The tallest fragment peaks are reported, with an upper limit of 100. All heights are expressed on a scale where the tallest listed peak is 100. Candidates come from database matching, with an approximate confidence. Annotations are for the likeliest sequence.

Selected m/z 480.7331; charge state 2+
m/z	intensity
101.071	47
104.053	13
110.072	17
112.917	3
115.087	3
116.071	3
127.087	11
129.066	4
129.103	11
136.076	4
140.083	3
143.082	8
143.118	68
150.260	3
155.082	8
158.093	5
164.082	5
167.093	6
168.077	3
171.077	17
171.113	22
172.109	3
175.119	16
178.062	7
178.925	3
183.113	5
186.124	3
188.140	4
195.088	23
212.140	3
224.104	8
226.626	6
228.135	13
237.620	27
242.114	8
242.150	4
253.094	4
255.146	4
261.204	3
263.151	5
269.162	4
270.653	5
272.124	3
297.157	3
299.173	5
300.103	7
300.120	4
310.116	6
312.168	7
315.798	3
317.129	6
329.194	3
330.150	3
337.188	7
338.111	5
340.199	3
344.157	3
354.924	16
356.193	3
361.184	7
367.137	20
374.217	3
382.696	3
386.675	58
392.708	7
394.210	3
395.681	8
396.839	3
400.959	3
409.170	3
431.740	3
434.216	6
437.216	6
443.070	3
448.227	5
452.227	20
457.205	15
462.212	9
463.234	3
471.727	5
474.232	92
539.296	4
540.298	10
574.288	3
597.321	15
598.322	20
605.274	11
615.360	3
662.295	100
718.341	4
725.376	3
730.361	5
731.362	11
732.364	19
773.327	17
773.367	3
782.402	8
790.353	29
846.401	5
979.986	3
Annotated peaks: y1 +R = 175.119 | y3 +GE = 361.184 | y4 +P(ox) = 474.232 | y4++ = 237.620 | y5 +M = 605.274 | y6 +G = 662.295 | y7 +Q = 790.353 | y7++ = 395.681 | y8++ +L = 452.227 | b2 +GL = 171.113 | b3 +Q = 299.173 | b4 +G = 356.193 | y1-NH3 = 158.093 | y3-NH3 = 344.157 | y4-NH3 = 457.205 | y7-NH3 = 773.327 | y7-H2O++ = 386.675 | a2 = 143.118 | p-H2O++ = 471.727 | P(ox)G-CO internal = 143.082 | P(ox)G internal = 171.077 | LQ internal = 242.150 | P(ox)GE internal = 300.120 | QGM internal = 317.129 | immonium Q = 101.071 | immonium M = 104.053
Best hit: GLQGMP(ox)GER (confident, 99%)
Modifications: oxidation on P6
Theoretical neutral mass: 959.4495 Da
Mass error: +2.3 ppm
Backbone bonds with an ion: 7 of 8
Neutral mass: 959.452 Da
Residues the ladder does not order: G7-E8

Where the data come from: Large felid subfossils from the Japanese Archipelago, long assumed to be tigers, were examined by ancient DNA, palaeoproteomics and radiocarbon dating to resolve their identity. Palaeoproteomics checked ancient bone peptides for lion- or tiger-diagnostic variants, using reference proteomes generated from bones of a modern museum lion and tiger; these runs are the modern reference specimens. Sample details: organism: Panthera leo; material: bone; setting: modern museum specimen; extract: ammonium bicarbonate extraction, trypsin digestion. For digestion, trypsin was used. Precursors were fragmented using HCD; instrument: Orbitrap Exploris 480.